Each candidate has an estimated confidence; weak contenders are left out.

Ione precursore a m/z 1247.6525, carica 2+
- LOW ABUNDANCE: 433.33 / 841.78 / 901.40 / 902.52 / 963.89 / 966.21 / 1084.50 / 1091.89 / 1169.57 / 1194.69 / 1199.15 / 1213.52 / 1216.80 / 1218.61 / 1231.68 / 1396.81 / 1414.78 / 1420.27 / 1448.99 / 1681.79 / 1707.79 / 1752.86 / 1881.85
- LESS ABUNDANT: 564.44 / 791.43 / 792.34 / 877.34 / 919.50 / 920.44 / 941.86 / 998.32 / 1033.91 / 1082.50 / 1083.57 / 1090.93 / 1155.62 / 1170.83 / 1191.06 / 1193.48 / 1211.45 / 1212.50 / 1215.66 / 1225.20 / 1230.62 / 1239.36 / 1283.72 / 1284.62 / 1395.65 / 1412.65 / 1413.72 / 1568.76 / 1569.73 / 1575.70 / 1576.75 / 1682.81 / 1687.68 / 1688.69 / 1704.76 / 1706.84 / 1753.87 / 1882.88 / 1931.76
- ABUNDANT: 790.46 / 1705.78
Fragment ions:
m/z 790.46: y5
m/z 1704.76: b13
m/z 877.34: y11 2+
m/z 791.43: y5 iso1
m/z 1090.93: y15 2+
m/z 1082.50: y7
m/z 1211.45: y8
m/z 1212.50: y8 iso1
m/z 1568.76: y9
m/z 1083.57: y7 iso1
m/z 1412.65: b11
m/z 1413.72: b11 iso1
m/z 1283.72: b10
m/z 564.44: y3
m/z 1687.68: b13-NH3
m/z 1575.70: b12
m/z 1688.69: b13-NH3 iso1
m/z 919.50: y6
m/z 998.32: y13 2+
m/z 1191.06: y17 2+
m/z 1193.48: y8-H2O
m/z 1395.65: b11-NH3
m/z 1752.86: y11
m/z 433.33: y2
m/z 1681.79: y10
m/z 901.40: y6-H2O
m/z 966.21: b15 2+
m/z 1881.85: y12
m/z 1396.81: b11-NH3 iso1
ID: NAENAIEALK(tmt)EYEPEMGK(tmt)
Match probability: 99%
Theoretical neutral mass: 2493.2827 Da
Matched intensity: 55%
Bond coverage: 13 of 17
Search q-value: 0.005
Order not fixed by the main ion series: A2-E3, N4-A5, P14-E15, G17-K18

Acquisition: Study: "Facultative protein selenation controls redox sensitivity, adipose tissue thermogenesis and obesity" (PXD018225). Biological source: Mus musculus. Digestion of the proteins employed trypsin. The peptide ions were fragmented by CID; the mass spectrometer was LTQ Orbitrap Velos. Expect fragment mass errors of up to 0.5 m/z.